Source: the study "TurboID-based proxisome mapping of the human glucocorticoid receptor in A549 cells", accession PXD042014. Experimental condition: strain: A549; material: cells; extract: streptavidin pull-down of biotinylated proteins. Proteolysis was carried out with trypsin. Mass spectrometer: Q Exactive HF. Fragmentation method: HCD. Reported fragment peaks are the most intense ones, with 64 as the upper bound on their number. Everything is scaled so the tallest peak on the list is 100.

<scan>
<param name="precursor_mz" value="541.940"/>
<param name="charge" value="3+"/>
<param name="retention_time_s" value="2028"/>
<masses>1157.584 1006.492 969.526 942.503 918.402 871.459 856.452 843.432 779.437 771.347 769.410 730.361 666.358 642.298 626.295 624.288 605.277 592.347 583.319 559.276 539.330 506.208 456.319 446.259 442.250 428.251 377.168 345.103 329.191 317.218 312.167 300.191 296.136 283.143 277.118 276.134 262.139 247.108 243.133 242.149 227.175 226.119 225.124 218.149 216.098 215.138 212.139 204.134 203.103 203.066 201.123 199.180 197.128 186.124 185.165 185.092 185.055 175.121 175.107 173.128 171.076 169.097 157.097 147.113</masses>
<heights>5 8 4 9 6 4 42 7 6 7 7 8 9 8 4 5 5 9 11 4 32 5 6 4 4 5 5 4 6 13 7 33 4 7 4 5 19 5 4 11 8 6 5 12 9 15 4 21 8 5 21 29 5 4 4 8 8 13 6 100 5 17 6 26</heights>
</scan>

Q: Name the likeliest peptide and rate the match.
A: SLTTSQYLM[+15.9949]HEVAK - near certain

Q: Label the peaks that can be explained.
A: [(147.113, "y1"), (173.128, "a2"), (201.123, "b2"), (218.149, "y2"), (300.191, "y3-NH3"), (317.218, "y3"), (428.251, "y4-H2O"), (446.259, "y4"), (583.319, "y5"), (666.358, "y6-CH4SO"), (730.361, "y6"), (779.437, "y7-CH4SO"), (843.432, "y7"), (942.503, "y8-CH4SO"), (1006.492, "y8")]

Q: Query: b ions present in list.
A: b2.